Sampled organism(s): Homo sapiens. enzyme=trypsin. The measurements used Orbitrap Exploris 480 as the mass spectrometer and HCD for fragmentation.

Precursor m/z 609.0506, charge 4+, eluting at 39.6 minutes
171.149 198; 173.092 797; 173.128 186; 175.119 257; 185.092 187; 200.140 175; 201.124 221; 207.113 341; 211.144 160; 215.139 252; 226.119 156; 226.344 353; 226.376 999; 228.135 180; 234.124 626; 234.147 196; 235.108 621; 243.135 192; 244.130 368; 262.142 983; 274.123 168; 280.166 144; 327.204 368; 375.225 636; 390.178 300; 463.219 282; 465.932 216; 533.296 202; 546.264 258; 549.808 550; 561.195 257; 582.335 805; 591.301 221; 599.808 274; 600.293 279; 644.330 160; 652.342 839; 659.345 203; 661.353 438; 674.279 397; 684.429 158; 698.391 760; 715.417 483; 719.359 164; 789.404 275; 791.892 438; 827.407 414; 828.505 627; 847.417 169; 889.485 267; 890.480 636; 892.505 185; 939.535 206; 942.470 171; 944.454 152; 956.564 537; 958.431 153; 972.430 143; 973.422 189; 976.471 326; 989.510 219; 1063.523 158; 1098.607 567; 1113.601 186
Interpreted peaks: y2 = 234.147, b2 = 274.123, y13+++ = 465.932, y10++ = 549.808, y6 = 652.342, b6 = 674.279, y13++ = 698.391, y7 = 789.404, y10 = 1098.607
Leading candidate: IC[Carbamidomethyl]EEAAYSNPSLPLVHPPSHSK 90%
PTMs: carbamidomethylation on C2; Chemical formula: C107H165N29O34S; Explained intensity: 18%; Bonds covered: 7 of 21; Organism: Homo sapiens; Precursor neutral mass: 2432.173 Da